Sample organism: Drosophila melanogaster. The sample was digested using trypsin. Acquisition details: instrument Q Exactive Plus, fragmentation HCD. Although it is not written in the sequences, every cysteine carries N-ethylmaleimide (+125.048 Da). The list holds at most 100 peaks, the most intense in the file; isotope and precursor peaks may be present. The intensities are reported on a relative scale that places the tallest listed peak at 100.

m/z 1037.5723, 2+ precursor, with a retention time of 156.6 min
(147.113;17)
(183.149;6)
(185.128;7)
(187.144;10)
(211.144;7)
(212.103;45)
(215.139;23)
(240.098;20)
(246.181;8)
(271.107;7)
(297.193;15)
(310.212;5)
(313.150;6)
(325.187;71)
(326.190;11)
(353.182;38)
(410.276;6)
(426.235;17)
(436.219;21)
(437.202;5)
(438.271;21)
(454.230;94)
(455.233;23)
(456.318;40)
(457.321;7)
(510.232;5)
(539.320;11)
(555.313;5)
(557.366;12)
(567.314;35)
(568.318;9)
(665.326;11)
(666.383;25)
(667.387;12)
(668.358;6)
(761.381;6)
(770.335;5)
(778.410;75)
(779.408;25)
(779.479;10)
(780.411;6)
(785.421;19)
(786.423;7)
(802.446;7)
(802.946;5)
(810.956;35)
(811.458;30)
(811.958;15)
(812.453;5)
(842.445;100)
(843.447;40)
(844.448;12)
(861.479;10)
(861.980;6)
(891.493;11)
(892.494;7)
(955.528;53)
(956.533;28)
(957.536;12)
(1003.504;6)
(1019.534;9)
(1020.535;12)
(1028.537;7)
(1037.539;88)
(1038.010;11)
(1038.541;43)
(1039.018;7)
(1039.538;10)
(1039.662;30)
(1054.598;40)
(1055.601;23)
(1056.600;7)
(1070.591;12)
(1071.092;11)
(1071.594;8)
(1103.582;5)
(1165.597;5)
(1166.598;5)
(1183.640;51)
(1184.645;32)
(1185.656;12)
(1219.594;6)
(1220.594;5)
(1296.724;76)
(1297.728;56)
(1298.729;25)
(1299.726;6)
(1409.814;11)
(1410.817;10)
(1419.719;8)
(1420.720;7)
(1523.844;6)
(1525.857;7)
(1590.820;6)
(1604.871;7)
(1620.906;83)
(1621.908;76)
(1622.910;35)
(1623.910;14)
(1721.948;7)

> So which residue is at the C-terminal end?
Lysine (K)

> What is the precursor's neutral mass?
The value is 2073.130 Da, the product of (m/z − 1.00728) and 2.

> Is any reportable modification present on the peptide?
Yes. To report: cyclisation to pyroglutamate on the N-terminus.

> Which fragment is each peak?
y1 (147.113), y2 (246.181), y4 (456.318), y5 (557.366), y6 (785.421), y7 (842.445), y8 (955.528), y9 (1054.598), y10 (1183.640), y11 (1296.724), y12 (1409.814), y13 (1523.844), y14 (1620.906), y14^2 (810.956), y15 (1721.948), y15^2 (861.479), b2 (240.098), b3 (353.182), b4 (454.230), b6 (665.326), b7 (778.410), b8 (891.493), b9 (1020.535), y14-17^2 (802.446), b4-18 (436.219), b4-17 (437.202), b7-17 (761.381), b9-17 (1003.504), a2 (212.103), a3 (325.187), a4 (426.235), internal PL-28 (183.149), internal IT-28 (187.144), internal PL (211.144), internal IT (215.139), internal PLV (310.212), internal TPN (313.150), internal PNIL (438.271), internal PNILE (567.314), internal PNILEV (666.383), a3 13C (326.190), b4 13C (455.233), y4 13C (457.321), internal PNILE 13C (568.318), internal PNILEV 13C (667.387), b7 13C (779.408), b7 13C2 (780.411), y6 13C (786.423), y14-17^2 13C (802.946), y14^2 13C (811.458), y14^2 13C2 (811.958), y14^2 13C3 (812.453), y7 13C (843.447), y7 13C2 (844.448), y15^2 13C (861.980), b8 13C (892.494), y8 13C (956.533), y8 13C2 (957.536), y9 13C (1055.601), y9 13C2 (1056.600), y10 13C (1184.645), y10 13C2 (1185.656), y11 13C (1297.728), y11 13C2 (1298.729), y11 13C3 (1299.726), y12 13C (1410.817), y14 13C (1621.908), y14 13C2 (1622.910), y14 13C3 (1623.910)

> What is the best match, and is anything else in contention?
[-17.0265]-QQITPNILEVIGCTPLVK (0.99)